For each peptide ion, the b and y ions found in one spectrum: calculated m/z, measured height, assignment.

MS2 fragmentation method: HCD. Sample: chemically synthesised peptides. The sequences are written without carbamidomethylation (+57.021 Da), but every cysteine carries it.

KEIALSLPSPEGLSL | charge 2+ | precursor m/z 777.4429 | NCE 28
1. mass=132.102;height=7 [y1]
2. mass=219.134;height=76 [y2]
3. mass=258.145;height=12 [b2]
4. mass=332.218;height=4 [y3]
5. mass=371.229;height=23 [b3]
6. mass=389.239;height=4 [y4]
7. mass=442.266;height=17 [b4]
8. mass=518.282;height=2 [y5]
9. mass=518.805;height=1 [b10²⁺]
10. mass=555.350;height=57 [b5]
11. mass=583.327;height=5 [b11²⁺]
12. mass=611.838;height=28 [b12²⁺]
13. mass=615.335;height=63 [y6]
14. mass=642.382;height=33 [b6]
15. mass=702.367;height=8 [y7]
16. mass=711.896;height=14 [b14²⁺]
17. mass=755.466;height=99 [b7]
18. mass=799.420;height=100 [y8]
19. mass=852.519;height=5 [b8]
20. mass=912.504;height=20 [y9]
21. mass=939.551;height=43 [b9]
22. mass=999.536;height=12 [y10]
23. mass=1036.604;height=2 [b10]
24. mass=1112.620;height=3 [y11]
25. mass=1165.646;height=15 [b11]
26. mass=1183.657;height=2 [y12]
27. mass=1222.668;height=34 [b12]
28. mass=1335.752;height=21 [b13]

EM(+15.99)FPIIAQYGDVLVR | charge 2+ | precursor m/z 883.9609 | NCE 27
1. mass=175.119;height=8 [y1]
2. mass=274.187;height=5 [y2]
3. mass=277.085;height=45 [b2]
4. mass=387.271;height=8 [y3]
5. mass=424.154;height=31 [b3]
6. mass=486.340;height=8 [y4]
7. mass=521.206;height=2 [b4]
8. mass=601.367;height=3 [y5]
9. mass=634.291;height=9 [b5]
10. mass=658.388;height=21 [y6]
11. mass=672.388;height=48 [y12²⁺]
12. mass=745.922;height=43 [y13²⁺]
13. mass=747.375;height=14 [b6]
14. mass=818.412;height=6 [b7]
15. mass=821.452;height=28 [y7]
16. mass=946.470;height=3 [b8]
17. mass=949.510;height=39 [y8]
18. mass=1020.547;height=100 [y9]
19. mass=1109.534;height=2 [b9]
20. mass=1133.631;height=53 [y10]
21. mass=1246.715;height=9 [y11]
22. mass=1343.768;height=65 [y12]
23. mass=1490.837;height=11 [y13]

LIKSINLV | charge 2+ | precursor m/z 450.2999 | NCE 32
1. mass=118.086;height=100 [y1]
2. mass=227.175;height=24 [b2]
3. mass=231.170;height=28 [y2]
4. mass=335.218;height=8 [b6²⁺]
5. mass=345.213;height=4 [y3]
6. mass=355.270;height=6 [b3]
7. mass=391.760;height=2 [b7²⁺]
8. mass=442.302;height=14 [b4]
9. mass=458.297;height=2 [y4]
10. mass=555.386;height=11 [b5]
11. mass=669.429;height=69 [b6]
12. mass=673.424;height=62 [y6]
13. mass=782.513;height=14 [b7]
14. mass=786.508;height=10 [y7]

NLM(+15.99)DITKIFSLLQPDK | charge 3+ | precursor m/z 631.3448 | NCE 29
1. mass=147.113;height=17 [y1]
2. mass=180.100;height=4 [y3²⁺]
3. mass=228.134;height=28 [b2]
4. mass=244.129;height=2 [y4²⁺]
5. mass=262.140;height=6 [y2]
6. mass=300.671;height=1 [y5²⁺]
7. mass=357.213;height=2 [y6²⁺]
8. mass=359.193;height=100 [y3]
9. mass=375.170;height=10 [b3]
10. mass=400.729;height=1 [y7²⁺]
11. mass=416.715;height=8 [b7²⁺]
12. mass=473.257;height=2 [b8²⁺]
13. mass=474.263;height=4 [y8²⁺]
14. mass=487.251;height=15 [y4]
15. mass=490.197;height=8 [b4]
16. mass=530.805;height=1 [y9²⁺]
17. mass=546.792;height=1 [b9²⁺]
18. mass=594.853;height=7 [y10²⁺]
19. mass=600.335;height=33 [y5]
20. mass=603.281;height=10 [b5]
21. mass=645.377;height=10 [y11²⁺]
22. mass=701.919;height=5 [y12²⁺]
23. mass=704.328;height=11 [b6]
24. mass=713.419;height=14 [y6]
25. mass=759.432;height=28 [y13²⁺]
26. mass=800.451;height=47 [y7]
27. mass=832.423;height=9 [b7]
28. mass=832.950;height=48 [y14²⁺]
29. mass=889.492;height=3 [y15²⁺]
30. mass=945.507;height=11 [b8]
31. mass=947.520;height=33 [y8]
32. mass=1060.604;height=11 [y9]
33. mass=1092.576;height=2 [b9]
34. mass=1188.699;height=2 [y10]
35. mass=1289.746;height=4 [y11]
36. mass=1292.692;height=1 [b11]

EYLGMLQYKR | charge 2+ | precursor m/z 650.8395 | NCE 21
1. mass=175.119;height=19 [y1]
2. mass=293.113;height=49 [b2]
3. mass=303.214;height=5 [y2]
4. mass=406.197;height=14 [b3]
5. mass=448.245;height=14 [y7²⁺]
6. mass=463.219;height=6 [b4]
7. mass=466.277;height=15 [y3]
8. mass=504.787;height=100 [y8²⁺]
9. mass=586.318;height=40 [y9²⁺]
10. mass=594.259;height=7 [b5]
11. mass=594.336;height=16 [y4]
12. mass=707.420;height=51 [y5]
13. mass=835.402;height=5 [b7]
14. mass=838.460;height=14 [y6]
15. mass=895.482;height=100 [y7]
16. mass=1008.566;height=45 [y8]
17. mass=1126.560;height=5 [b9]

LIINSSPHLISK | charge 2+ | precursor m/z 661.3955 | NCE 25
1. mass=147.113;height=4 [y1]
2. mass=227.175;height=80 [b2]
3. mass=234.145;height=25 [y2]
4. mass=340.259;height=12 [b3]
5. mass=347.229;height=11 [y3]
6. mass=454.302;height=6 [b4]
7. mass=460.313;height=6 [y4]
8. mass=491.769;height=11 [y9²⁺]
9. mass=541.334;height=4 [b5]
10. mass=548.311;height=100 [y10²⁺]
11. mass=597.372;height=3 [y5]
12. mass=604.854;height=13 [y11²⁺]
13. mass=628.366;height=2 [b6]
14. mass=694.425;height=26 [y6]
15. mass=781.457;height=16 [y7]
16. mass=862.478;height=7 [b8]
17. mass=868.489;height=25 [y8]
18. mass=975.562;height=6 [b9]
19. mass=982.532;height=49 [y9]
20. mass=1088.646;height=12 [b10]
21. mass=1095.616;height=54 [y10]
22. mass=1175.678;height=2 [b11]

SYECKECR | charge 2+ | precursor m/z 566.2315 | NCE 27
1. mass=175.119;height=11 [y1]
2. mass=251.103;height=57 [b2]
3. mass=335.150;height=43 [y2]
4. mass=376.663;height=43 [y5²⁺]
5. mass=380.145;height=22 [b3]
6. mass=441.184;height=66 [y6²⁺]
7. mass=464.192;height=37 [y3]
8. mass=522.716;height=51 [y7²⁺]
9. mass=540.176;height=7 [b4]
10. mass=592.287;height=35 [y4]
11. mass=668.271;height=2 [b5]
12. mass=752.318;height=79 [y5]
13. mass=797.313;height=22 [b6]
14. mass=881.360;height=100 [y6]
15. mass=957.344;height=2 [b7]

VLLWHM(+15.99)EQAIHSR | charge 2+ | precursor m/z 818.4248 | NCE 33
1. mass=175.119;height=20 [y1]
2. mass=213.160;height=100 [b2]
3. mass=262.151;height=29 [y2]
4. mass=326.244;height=46 [b3]
5. mass=399.210;height=49 [y3]
6. mass=494.237;height=5 [y8²⁺]
7. mass=512.294;height=22 [y4]
8. mass=562.767;height=76 [y9²⁺]
9. mass=583.331;height=20 [y5]
10. mass=649.382;height=26 [b5]
11. mass=655.807;height=40 [y10²⁺]
12. mass=711.390;height=32 [y6]
13. mass=712.349;height=41 [y11²⁺]
14. mass=768.891;height=15 [y12²⁺]
15. mass=796.417;height=5 [b6]
16. mass=840.432;height=61 [y7]
17. mass=925.460;height=3 [b7]
18. mass=987.468;height=47 [y8]
19. mass=1053.519;height=4 [b8]
20. mass=1124.527;height=51 [y9]
21. mass=1237.640;height=2 [b10]
22. mass=1310.606;height=21 [y10]
23. mass=1423.690;height=3 [y11]

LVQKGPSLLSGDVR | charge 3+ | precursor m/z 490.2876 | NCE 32
1. mass=175.119;height=12 [y1]
2. mass=213.160;height=12 [b2]
3. mass=267.138;height=3 [y5²⁺]
4. mass=274.187;height=40 [y2]
5. mass=323.680;height=1 [y6²⁺]
6. mass=341.218;height=3 [b3]
7. mass=389.214;height=5 [y3]
8. mass=446.236;height=24 [y4]
9. mass=472.264;height=2 [y9²⁺]
10. mass=526.335;height=2 [b5]
11. mass=533.268;height=100 [y5]
12. mass=564.822;height=11 [y11²⁺]
13. mass=628.852;height=3 [y12²⁺]
14. mass=646.352;height=34 [y6]
15. mass=678.386;height=4 [y13²⁺]
16. mass=710.420;height=11 [b7]
17. mass=759.436;height=5 [y7]
18. mass=823.504;height=14 [b8]
19. mass=846.468;height=4 [y8]
20. mass=943.521;height=7 [y9]
21. mass=1000.542;height=19 [y10]
22. mass=1128.637;height=2 [y11]